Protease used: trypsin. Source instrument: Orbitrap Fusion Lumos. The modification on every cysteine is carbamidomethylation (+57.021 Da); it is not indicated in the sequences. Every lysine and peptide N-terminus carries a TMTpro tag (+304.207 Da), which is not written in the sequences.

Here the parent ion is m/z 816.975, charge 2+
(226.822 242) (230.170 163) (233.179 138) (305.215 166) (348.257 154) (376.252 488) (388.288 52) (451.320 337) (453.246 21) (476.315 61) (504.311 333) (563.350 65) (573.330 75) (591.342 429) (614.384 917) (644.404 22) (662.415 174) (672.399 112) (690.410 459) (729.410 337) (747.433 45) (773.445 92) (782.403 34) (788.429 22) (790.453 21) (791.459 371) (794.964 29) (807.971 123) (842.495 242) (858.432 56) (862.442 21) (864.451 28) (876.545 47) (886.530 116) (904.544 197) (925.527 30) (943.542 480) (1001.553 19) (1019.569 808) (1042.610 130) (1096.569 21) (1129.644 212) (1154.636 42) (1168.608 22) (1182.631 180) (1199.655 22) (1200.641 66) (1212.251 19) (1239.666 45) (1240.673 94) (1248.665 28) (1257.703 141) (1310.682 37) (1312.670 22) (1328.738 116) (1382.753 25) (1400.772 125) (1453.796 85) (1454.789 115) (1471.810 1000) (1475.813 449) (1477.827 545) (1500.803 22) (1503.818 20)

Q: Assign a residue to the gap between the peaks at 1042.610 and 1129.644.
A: The gap equals 87.034 and corresponds to serine (S), which has a residue mass of 87.032.

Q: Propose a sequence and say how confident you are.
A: AQSVTLDYK [very high, 99%]

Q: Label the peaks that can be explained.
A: tag ion 305.215 | a1 348.257 | b1 376.252 | y1 451.320 | a2 476.315 | b2 504.311 | a3 563.350 | b3-18 573.330 | b3 591.342 | y2 614.384 | a4 662.415 | b4-18 672.399 | b4 690.410 | y3 729.410 | b5-18 773.445 | b5 791.459 | precursor-18(2+) 807.971 | y4 842.495 | a6 876.545 | b6-18 886.530 | b6 904.544 | y5-18 925.527 | y5 943.542 | b7-18 1001.553 | b7 1019.569 | y6 1042.610 | y7 1129.644 | a8 1154.636 | b8 1182.631 | y8-17 1240.673 | y8 1257.703

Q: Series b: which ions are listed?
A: b1, b2, b3, b4, b5, b6, b7 and b8.

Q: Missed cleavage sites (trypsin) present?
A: It has none.

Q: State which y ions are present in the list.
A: y1, y2, y3, y4, y5, y6, y7 and y8.